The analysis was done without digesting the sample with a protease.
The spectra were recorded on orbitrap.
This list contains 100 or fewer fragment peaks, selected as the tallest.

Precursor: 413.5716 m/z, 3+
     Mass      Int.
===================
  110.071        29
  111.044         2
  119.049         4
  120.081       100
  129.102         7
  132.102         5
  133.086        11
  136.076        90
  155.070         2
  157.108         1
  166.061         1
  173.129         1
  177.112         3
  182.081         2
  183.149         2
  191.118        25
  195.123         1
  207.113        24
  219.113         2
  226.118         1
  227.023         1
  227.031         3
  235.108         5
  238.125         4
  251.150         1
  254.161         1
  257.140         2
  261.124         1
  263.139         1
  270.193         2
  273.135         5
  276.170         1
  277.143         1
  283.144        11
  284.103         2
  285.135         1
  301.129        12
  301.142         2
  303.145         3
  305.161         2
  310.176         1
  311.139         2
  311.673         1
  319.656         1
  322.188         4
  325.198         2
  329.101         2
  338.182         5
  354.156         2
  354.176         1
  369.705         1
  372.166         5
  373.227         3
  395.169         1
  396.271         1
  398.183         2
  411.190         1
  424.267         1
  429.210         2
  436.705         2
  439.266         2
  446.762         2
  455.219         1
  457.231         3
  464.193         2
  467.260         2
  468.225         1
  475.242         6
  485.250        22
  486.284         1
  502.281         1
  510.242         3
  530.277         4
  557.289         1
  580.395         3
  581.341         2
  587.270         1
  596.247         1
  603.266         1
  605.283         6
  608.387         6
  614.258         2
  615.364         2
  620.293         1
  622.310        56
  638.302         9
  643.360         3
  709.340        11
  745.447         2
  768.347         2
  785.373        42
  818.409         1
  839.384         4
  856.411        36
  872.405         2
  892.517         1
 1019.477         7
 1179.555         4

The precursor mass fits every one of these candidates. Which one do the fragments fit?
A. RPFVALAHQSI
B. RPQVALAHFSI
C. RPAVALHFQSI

(C)
b and y ions matched in the spectrum: 4 for A, 2 for B and 9 for C.

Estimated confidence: confident
Matched peaks: 110.071: imm. H, 120.081: imm. F, 132.102: y1, 254.161: b2, 322.188: internal-ALH, 325.198: b3, 373.227: b7²⁺, 396.271: a4, 424.267: b4, 446.762: b8²⁺, 502.281: b9-NH3²⁺, 580.395: a6, 608.387: b6, 745.447: b7, 892.517: b8
Probable second peptide in the scan: FAFYAYHYR, charge 3, m/z 413.20; its peaks: 219.113: b2, 338.182: y2, 475.242: y3, 638.302: y4, 709.340: y5, 872.405: y6, 1019.477: y7